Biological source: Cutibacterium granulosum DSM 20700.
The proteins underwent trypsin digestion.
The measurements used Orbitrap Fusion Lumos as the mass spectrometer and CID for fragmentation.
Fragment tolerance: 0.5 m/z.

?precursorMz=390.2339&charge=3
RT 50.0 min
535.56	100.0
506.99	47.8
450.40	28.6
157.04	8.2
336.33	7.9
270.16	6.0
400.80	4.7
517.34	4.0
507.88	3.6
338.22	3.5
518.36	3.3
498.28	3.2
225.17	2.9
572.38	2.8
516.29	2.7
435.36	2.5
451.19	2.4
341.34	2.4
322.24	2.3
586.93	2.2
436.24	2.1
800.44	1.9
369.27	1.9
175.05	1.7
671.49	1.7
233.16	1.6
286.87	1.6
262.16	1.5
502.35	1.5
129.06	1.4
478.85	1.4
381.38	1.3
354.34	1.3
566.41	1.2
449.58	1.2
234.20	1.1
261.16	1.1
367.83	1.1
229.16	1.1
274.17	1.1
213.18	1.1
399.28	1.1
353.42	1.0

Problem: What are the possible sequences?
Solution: VGLVEVHLFR
P(correct): 0.99
Competing matches: none

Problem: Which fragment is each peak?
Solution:
535.56 y9²⁺
506.99 y8²⁺
450.40 y7²⁺
157.04 b2
336.33 y5²⁺
270.16 b3
400.80 y6²⁺
338.22 y8³⁺
498.28 b5
572.38 y4
435.36 y3
341.34 a4
322.24 y2
800.44 y6

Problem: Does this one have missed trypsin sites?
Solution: Count: 0.

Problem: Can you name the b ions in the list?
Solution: b2, b3 and b5.